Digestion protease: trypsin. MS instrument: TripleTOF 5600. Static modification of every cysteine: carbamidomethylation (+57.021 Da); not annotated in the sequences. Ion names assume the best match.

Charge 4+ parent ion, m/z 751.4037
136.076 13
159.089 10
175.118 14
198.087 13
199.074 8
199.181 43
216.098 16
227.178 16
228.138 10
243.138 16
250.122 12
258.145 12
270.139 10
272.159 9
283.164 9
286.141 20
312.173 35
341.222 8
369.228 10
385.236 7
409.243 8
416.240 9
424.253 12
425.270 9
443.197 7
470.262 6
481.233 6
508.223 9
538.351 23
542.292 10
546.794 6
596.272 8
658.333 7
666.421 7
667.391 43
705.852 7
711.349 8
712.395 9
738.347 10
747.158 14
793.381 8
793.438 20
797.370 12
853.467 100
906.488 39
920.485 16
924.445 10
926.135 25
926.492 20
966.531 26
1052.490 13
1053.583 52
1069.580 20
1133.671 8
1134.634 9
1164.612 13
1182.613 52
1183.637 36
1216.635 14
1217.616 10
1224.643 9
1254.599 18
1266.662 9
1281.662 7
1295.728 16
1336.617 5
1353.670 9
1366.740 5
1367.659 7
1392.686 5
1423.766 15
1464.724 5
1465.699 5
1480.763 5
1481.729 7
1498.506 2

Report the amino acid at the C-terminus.
That is arginine (R).

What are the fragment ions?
{"175.12": "y1", "198.09": "internal-NT-H2O", "199.18": "a2", "216.10": "internal-NT", "227.18": "b2", "286.14": "internal-EVG", "312.17": "y2", "341.22": "b3", "424.25": "b4-H2O", "425.27": "y3", "538.35": "y4", "667.39": "y5", "712.40": "y12 2+", "747.16": "parent-NH3 4+", "853.47": "y6", "926.14": "y24 3+", "1053.58": "y8", "1164.61": "y9-H2O", "1182.61": "y9", "1224.64": "y21 2+", "1295.73": "y10", "1366.74": "y11", "1423.77": "y12", "1480.76": "b13"}

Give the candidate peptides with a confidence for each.
IINTLTSQEHTLEVGALESLWEILHR
Match probability: 99%
Runners-up: none

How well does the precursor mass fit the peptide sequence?
Theory gives m/z 751.4041; the error is then -0.5 ppm.

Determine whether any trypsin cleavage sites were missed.
No site was missed.

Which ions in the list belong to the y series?
y1, y2, y3, y4, y5, y6, y8, y9, y10, y11, y12, y21 and y24.